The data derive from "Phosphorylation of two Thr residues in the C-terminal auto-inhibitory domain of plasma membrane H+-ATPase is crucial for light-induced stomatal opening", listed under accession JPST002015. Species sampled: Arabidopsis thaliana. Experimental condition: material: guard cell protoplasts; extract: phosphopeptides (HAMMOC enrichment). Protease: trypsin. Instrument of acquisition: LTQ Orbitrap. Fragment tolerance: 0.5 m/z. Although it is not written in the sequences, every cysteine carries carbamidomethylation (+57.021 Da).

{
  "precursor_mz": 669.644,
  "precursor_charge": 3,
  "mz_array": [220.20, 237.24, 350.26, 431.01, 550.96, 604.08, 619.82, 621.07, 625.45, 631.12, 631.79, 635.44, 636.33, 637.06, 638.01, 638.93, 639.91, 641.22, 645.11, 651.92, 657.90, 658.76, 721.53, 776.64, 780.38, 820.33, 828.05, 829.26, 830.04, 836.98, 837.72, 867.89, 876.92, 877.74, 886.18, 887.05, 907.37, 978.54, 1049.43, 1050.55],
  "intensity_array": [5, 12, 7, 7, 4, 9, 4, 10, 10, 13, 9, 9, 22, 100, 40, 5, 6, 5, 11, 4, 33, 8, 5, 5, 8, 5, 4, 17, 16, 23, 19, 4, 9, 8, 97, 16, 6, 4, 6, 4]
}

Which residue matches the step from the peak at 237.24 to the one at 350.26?
The observed gap, 113.02, agrees with the residue mass of leucine or isoleucine (L/I), 113.08.

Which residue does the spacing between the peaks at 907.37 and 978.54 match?
The distance between the peaks is 71.17, which fits the residue mass of alanine (A), 71.04.

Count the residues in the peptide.
18 residues in total.

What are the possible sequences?
VHLSES[Phospho]PKAASSTQEAER
Probability: 90%
Next best: VHLS[Phospho]ESPKAASSTQEAER (10%)

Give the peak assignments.
820.33 = y7; 907.37 = y8; 978.54 = y9; 1049.43 = y10; 721.53 = y13(2+); 829.26 = y15(2+); 886.18 = y16(2+); 237.24 = b2; 350.26 = b3; 550.96 = b10(2+); 780.38 = y15-98(2+); 836.98 = y16-98(2+); 876.92 = y16-18(2+); 635.44 = b6-98; 431.01 = b8-98(2+); 867.89 = b17-98(2+); 637.06 = precursor-98(3+); 1050.55 = y10 13C

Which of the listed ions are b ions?
b2, b3 and b10.

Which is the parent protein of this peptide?
Uncharacterized protein AT4g17720 (dl4895c, O23612), residues 263 to 280; it is shared, with other genes numbering 4.

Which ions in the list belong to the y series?
y7, y8, y9, y10, y13, y15 and y16.